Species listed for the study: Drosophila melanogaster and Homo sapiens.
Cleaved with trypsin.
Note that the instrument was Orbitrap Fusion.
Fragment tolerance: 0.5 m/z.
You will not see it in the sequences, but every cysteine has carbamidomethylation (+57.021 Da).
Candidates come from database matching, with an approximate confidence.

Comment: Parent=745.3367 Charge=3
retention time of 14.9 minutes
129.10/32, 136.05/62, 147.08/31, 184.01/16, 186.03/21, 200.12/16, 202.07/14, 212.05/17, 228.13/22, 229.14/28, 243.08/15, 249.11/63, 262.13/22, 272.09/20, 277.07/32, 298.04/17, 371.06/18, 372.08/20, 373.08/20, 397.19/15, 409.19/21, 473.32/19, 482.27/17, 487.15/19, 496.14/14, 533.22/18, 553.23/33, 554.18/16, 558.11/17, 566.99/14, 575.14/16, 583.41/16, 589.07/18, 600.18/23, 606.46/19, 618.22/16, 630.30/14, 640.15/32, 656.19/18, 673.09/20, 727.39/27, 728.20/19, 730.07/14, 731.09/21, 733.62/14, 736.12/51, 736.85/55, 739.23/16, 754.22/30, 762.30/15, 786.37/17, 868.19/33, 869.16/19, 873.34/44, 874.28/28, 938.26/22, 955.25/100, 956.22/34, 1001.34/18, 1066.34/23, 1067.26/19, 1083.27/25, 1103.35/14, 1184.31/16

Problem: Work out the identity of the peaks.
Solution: {"147.08": "y1", "262.13": "y2", "409.19": "y3", "496.14": "y4", "553.23": "y5", "640.15": "y6", "754.22": "y7", "868.19": "y8", "955.25": "y9", "1083.27": "y10", "1184.31": "y11", "736.85": "y14^2+", "277.07": "b2", "762.30": "b7", "129.10": "y1-H2O", "938.26": "y9-NH3", "487.15": "b4-H2O", "575.14": "b5-NH3", "249.11": "a2", "136.05": "Imm-Y", "554.18": "y5 isotope", "869.16": "y8 isotope", "956.22": "y9 isotope"}

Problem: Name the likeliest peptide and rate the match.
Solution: YLNNSVANSSTQSNNSGSFDK (confidence 99%)

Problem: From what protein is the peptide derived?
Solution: Protein claret segregational (ncd, P20480, Drosophila melanogaster), residues 680 to 700.

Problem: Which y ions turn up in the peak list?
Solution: y1, y2, y3, y4, y5, y6, y7, y8, y9, y10, y11 and y14.

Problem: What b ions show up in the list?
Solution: b2 and b7.

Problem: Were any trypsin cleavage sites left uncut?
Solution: None were missed.